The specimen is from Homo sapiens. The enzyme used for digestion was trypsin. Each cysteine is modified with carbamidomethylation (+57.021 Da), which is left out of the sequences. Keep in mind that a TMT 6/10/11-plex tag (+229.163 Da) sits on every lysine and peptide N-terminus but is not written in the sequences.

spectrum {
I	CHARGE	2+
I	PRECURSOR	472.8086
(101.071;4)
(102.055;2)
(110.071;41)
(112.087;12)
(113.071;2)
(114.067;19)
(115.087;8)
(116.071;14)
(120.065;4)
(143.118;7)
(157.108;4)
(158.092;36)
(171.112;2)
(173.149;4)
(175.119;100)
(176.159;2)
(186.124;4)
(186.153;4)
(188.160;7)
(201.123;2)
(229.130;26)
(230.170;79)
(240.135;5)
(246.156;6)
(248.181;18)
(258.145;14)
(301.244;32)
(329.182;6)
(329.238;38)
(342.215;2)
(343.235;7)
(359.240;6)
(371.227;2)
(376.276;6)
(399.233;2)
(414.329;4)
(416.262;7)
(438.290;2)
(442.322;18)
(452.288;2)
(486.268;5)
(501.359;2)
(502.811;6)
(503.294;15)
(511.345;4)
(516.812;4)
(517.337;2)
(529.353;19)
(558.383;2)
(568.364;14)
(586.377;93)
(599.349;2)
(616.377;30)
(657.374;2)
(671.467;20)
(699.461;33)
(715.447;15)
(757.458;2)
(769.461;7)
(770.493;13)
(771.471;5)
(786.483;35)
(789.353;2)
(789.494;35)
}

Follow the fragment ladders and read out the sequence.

Precursor m/z = 472.8086, charge = 2+, neutral mass = 943.603 Da.

y series read C-terminus first; origin at water plus a proton (19.018):
y1 175.119: +156.101 = R
y2 246.156: +71.037 = A
y3 359.240: +113.084 = L/I
y4 416.262: +57.022 = G
y5 503.294: +87.032 = S
y6 616.377: +113.083 = L/I
From the last y ion up to MH+: 328.23 = V with the terminal +229.16

b series, read from the N-terminus, starting from a proton (1.007):
b1 329.238: +328.231 = V with the terminal +229.16
b2 442.322: +113.084 = L/I
b3 529.353: +87.031 = S
b4 586.377: +57.024 = G
b5 699.461: +113.084 = L/I
b6 770.493: +71.032 = A
How far from the last b ion to MH+ minus water? 156.11 = R

VISGIAR, calculated mass 943.602 Da, is the peptide that was matched. These steps cannot tell L from I.

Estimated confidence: very strong
Ion assignments:
immonium R-NH3	112.087
int(GI-CO)	143.118
y1-H2O	157.108
y1-NH3	158.092
int(GI)	171.112
y1	175.119
int(IS)	201.123
y2-NH3	229.130
whole tag	230.170
int(ISG-H2O)	240.135
y2	246.156
int(ISG)	258.145
a1	301.244
int(SGIA)	329.182
b1	329.238
y3-NH3	342.215
y3	359.240
int(ISGI)	371.227
y4-NH3	399.233
a2	414.329
y4	416.262
b2	442.322
y5-NH3	486.268
a3	501.359
y5	503.294
b3-H2O	511.345
b3	529.353
a4	558.383
b4-H2O	568.364
b4	586.377
y6-NH3	599.349
y6	616.377
a5	671.467
b5	699.461
b6	770.493